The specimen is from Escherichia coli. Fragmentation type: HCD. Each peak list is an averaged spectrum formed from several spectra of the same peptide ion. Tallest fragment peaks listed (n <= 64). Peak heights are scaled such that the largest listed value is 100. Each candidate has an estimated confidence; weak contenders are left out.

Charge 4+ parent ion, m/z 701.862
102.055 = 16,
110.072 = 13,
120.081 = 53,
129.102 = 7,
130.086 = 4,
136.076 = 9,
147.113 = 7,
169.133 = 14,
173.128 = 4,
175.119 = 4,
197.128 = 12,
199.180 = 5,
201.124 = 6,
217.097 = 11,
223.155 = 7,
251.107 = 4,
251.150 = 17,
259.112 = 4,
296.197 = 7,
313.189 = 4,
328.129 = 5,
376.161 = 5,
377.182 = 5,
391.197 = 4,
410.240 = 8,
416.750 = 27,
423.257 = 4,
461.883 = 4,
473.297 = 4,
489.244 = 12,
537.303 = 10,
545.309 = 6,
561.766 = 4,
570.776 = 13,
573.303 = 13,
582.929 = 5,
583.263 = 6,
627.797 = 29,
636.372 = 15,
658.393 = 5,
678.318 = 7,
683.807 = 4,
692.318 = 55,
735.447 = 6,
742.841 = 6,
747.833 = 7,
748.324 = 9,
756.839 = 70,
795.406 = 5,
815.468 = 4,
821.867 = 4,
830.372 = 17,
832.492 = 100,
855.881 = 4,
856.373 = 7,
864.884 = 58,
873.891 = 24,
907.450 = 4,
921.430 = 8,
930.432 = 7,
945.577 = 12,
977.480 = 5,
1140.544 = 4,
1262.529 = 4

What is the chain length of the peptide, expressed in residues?
Length: 24 residues.

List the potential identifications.
HLGRPTEGEYNEEFSLLPVVNYLK (0.99)

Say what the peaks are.
147.11  y1 +K
423.26  y3 +YL
537.30  y4 +N
636.37  y5 +V
735.45  y6 +V
832.49  y7 +P
416.75  y7²⁺
945.58  y8 +L
473.30  y8²⁺
251.15  b2 +HL
977.48  b9
489.24  b9²⁺
1140.54  b10 +Y
570.78  b10²⁺
627.80  b11²⁺ +N
692.32  b12²⁺ +E
461.88  b12³⁺
756.84  b13²⁺ +E
830.37  b14²⁺ +F
873.89  b15²⁺ +S
582.93  b15³⁺
930.43  b16²⁺ +L
129.10  y1-H2O
130.09  y1-NH3
815.47  y7-NH3
561.77  b10-H2O²⁺
683.81  b12-NH3²⁺
747.83  b13-H2O²⁺
748.32  b13-NH3²⁺
821.87  b14-NH3²⁺
864.88  b15-H2O²⁺
921.43  b16-H2O²⁺
223.16  a2
169.13  internal-PV-CO
173.13  internal-SL-CO
197.13  internal-PV
201.12  internal-SL
296.20  internal-PVV
313.19  internal-VVN
377.18  internal-VNY
391.20  internal-NYL
410.24  internal-PVVN
573.30  internal-PVVNY
102.06  Imm-E
110.07  Imm-H
120.08  Imm-F
136.08  Imm-Y
583.26  b15³⁺ 13C

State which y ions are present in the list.
y1, y3, y4, y5, y6, y7 and y8.

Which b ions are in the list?
b2, b9, b10, b11, b12, b13, b14, b15 and b16.

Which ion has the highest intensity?
The ion at m/z 832.492 is y7, corresponding to the last 7 residues (PVVNYLK), charge 1+.

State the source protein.
Phosphoglycerate kinase (pgk, P0A799), residues 59 to 82.